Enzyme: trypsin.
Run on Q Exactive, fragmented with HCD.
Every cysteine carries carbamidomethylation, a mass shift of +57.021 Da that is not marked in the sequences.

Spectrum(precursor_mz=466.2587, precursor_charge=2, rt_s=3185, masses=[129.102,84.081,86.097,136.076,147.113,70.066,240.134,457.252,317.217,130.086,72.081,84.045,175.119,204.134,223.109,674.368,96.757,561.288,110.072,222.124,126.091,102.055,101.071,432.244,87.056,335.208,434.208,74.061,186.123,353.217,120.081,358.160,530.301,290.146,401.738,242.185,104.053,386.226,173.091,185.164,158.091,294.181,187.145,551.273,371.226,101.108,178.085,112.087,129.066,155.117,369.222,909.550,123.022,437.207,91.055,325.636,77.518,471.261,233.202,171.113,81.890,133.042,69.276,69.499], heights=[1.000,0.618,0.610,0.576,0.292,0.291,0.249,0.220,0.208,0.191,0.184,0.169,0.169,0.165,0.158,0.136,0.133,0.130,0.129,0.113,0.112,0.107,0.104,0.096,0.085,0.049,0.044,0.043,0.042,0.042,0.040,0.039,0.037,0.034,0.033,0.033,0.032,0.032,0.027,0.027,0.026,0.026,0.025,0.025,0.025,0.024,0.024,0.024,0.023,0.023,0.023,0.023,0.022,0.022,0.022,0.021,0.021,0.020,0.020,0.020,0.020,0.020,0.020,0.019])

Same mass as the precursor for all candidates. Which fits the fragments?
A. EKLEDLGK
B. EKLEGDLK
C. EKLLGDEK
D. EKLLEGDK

Option A, EKLEDLGK.

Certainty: 0.99
Identified fragments: 84.045 E-H2O immonium, 84.081 K-NH3 immonium, 86.097 L/I immonium, 101.108 K immonium, 102.055 a1, 129.102 y1-H2O, 130.086 y1-NH3, 147.113 y1, 186.123 y2-H2O, 204.134 y2, 240.134 b2-H2O, 317.217 y3, 353.217 b3-H2O, 358.160 int LED, 371.226 b3, 401.738 y7²⁺, 432.244 y4, 457.252 p-H2O²⁺, 561.288 y5, 674.368 y6